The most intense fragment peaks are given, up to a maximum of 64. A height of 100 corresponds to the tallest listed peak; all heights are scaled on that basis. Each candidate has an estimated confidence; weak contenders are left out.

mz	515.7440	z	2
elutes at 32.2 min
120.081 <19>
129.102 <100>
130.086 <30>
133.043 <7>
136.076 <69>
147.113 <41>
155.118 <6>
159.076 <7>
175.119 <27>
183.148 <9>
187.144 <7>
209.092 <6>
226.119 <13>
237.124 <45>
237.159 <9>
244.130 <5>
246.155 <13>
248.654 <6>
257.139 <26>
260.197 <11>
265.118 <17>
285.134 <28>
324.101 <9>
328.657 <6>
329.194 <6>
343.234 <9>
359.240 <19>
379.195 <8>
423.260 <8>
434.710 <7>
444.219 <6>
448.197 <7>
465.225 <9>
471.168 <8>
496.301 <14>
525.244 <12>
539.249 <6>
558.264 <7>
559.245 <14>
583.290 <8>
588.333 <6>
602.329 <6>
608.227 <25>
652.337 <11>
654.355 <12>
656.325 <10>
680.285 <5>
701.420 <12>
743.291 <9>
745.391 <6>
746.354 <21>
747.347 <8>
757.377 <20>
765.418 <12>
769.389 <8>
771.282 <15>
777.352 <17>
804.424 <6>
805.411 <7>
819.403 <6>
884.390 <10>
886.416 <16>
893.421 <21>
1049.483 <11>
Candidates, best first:
1) HFYC(cam)YLK - secure
Modified residues: carbamidomethylation on C4 | Formula: C50H67N11O11S | Theoretical neutral mass: 1029.4742 Da | Precursor mass error: -0.8 ppm | Matched intensity: 45% | Neutral mass: 1029.473 Da | Residues the ladder does not order: none
Matched peaks:
120.081,immonium F
129.102,y1-H2O
130.086,y1-NH3
133.043,immonium C(cam)
136.076,immonium Y
147.113,y1
257.139,a2
260.197,y2
285.134,b2
423.260,y3
448.197,b3
471.168,int FYC(cam)
583.290,y4
608.227,b4
746.354,y5
893.421,y6

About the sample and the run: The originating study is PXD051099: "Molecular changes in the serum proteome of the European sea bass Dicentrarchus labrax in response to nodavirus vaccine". Source species: Dicentrarchus labrax. Sample details: material: blood serum. Digestion was done with trypsin. The mass spectrometer used for acquisition was Orbitrap Exploris 480.